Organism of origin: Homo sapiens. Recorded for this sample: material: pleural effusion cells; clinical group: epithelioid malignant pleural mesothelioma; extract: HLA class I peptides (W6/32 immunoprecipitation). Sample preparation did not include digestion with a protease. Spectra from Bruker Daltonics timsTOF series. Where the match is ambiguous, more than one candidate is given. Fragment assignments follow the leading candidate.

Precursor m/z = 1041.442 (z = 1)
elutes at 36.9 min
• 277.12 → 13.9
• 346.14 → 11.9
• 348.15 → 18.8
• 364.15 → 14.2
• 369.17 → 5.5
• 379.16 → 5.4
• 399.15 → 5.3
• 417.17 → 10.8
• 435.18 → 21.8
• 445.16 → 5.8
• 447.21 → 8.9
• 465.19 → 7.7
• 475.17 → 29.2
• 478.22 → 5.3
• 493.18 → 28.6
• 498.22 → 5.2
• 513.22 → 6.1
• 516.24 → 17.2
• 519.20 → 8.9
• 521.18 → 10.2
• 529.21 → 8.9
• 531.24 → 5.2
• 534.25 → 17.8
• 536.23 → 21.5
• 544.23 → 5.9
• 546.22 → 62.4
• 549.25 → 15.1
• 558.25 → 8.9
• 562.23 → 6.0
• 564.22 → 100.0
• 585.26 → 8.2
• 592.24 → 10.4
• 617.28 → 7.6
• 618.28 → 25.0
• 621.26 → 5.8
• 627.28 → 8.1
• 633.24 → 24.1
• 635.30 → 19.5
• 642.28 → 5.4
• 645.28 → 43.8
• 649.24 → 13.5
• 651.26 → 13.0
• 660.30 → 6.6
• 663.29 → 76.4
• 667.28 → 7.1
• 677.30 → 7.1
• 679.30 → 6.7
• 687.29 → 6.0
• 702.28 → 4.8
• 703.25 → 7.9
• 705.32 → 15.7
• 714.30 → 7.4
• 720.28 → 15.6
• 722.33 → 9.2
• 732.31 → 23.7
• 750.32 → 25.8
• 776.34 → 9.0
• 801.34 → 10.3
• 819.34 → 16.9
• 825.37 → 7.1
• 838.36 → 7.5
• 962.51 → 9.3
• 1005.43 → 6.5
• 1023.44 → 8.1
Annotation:
  277.12 int. FE
  348.15 int. FEA
  364.15 b3
  379.16 y3
  435.18 int. SFEA
  447.21 int. FEAV
  465.19 a4
  475.17 b4-H2O
  478.22 y4
  493.18 b4
  531.24 y5-H2O
  536.23 a5
  546.22 b5-H2O
  549.25 y5
  564.22 b5
  635.30 a6
  645.28 b6-H2O
  660.30 y6-H2O
  663.29 b6
  722.33 a7
  732.31 b7-H2O
  750.32 b7
  819.34 b8-H2O
  825.37 y7
  1023.44 precursor-H2O
Interpretation: ESFEAVSSW (almost certain)
Modified residues: none; Explained intensity: 61%; Backbone bonds with an ion: 6 of 8; From protein: Ras-related protein Rab-23 (RAB23, Q9ULC3); Position in protein: 95-103; Species: Homo sapiens; Precursor neutral mass: 1040.435 Da